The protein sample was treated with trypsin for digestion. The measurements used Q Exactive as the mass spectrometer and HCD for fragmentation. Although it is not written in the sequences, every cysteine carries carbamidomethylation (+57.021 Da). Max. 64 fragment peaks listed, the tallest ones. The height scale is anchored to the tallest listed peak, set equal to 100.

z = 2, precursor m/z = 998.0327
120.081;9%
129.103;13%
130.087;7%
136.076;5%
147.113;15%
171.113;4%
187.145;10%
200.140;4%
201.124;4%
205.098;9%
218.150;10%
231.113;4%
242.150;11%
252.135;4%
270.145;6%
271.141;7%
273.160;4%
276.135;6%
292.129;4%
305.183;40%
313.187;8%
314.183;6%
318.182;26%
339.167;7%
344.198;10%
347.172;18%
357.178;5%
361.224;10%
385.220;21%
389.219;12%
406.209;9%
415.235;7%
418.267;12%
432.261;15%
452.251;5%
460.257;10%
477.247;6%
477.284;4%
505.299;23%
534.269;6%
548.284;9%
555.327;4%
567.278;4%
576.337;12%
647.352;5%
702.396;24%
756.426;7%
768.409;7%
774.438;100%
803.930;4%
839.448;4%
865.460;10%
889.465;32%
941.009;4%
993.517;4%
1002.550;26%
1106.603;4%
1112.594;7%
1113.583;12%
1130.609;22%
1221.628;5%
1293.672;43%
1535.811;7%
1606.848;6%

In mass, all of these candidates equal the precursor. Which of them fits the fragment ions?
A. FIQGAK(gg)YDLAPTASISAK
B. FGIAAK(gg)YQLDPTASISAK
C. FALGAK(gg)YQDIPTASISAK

B
Matched b and y fragment ions: 12 for A, 25 for B and 21 for C.

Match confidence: almost certain
Interpreted peaks: 120.081 -> imm F; 129.103 -> y1-H2O; 130.087 -> y1-NH3; 136.076 -> imm Y; 147.113 -> y1; 171.113 -> internal GI; 200.140 -> y2-H2O; 201.124 -> y2-NH3; 205.098 -> b2; 218.150 -> y2; 242.150 -> internal QL; 252.135 -> internal PTA-H2O; 270.145 -> internal PTA; 292.129 -> internal YQ; 305.183 -> y3; 313.187 -> internal GIAA; 314.183 -> internal AK(gg); 318.182 -> b3; 357.178 -> internal QLD; 361.224 -> a4; 385.220 -> internal AAK(gg); 389.219 -> b4; 406.209 -> internal K(gg)Y; 418.267 -> y4; 432.261 -> a5; 460.257 -> b5; 477.247 -> internal AK(gg)Y; 505.299 -> y5; 534.269 -> internal K(gg)YQ; 548.284 -> internal AAK(gg)Y; 576.337 -> y6; 647.352 -> internal K(gg)YQL; 702.396 -> b6; 756.426 -> y8-H2O; 768.409 -> y13++; 774.438 -> y8; 803.930 -> y14++; 839.448 -> y15++; 865.460 -> b7; 889.465 -> y9; 993.517 -> b8; 1002.550 -> y10; 1106.603 -> b9; 1112.594 -> y11-H2O; 1113.583 -> y11-NH3; 1130.609 -> y11; 1221.628 -> b10; 1293.672 -> y12; 1535.811 -> y13; 1606.848 -> y14